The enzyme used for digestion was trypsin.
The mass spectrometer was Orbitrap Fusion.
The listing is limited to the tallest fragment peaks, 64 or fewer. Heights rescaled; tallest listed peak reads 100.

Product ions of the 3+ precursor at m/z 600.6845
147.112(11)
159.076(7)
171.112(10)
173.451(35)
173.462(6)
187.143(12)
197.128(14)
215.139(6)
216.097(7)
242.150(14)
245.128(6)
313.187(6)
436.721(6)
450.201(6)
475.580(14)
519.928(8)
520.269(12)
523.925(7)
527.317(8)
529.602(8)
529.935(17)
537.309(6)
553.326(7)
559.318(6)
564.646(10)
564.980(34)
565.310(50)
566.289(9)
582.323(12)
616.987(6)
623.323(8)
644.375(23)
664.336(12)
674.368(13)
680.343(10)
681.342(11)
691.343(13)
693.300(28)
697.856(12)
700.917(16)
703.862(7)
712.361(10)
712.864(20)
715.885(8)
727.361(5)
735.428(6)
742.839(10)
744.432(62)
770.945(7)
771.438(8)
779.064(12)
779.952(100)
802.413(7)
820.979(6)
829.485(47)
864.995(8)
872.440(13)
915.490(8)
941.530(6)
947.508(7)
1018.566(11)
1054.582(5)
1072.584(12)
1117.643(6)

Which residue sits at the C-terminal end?
It is lysine (K).

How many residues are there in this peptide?
The peptide is 18 residues long.

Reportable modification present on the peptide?
None to report.

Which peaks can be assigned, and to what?
y15(2+)	779.95
y14(2+)	744.43
y16(2+)	829.49
y12(2+)	644.38
y13(2+)	700.92
b3	242.15
y6	691.34
y9	1018.57
y1	147.11
y17(2+)	865.00
y15-17(2+)	771.44
y7-17	802.41
y16(3+)	553.33
y15-18(2+)	770.95
y16-17(2+)	820.98
y10	1117.64
y10(2+)	559.32
b4	313.19
y14-18(2+)	735.43

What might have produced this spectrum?
AAVASIGLVAKKPDQFGK [99%]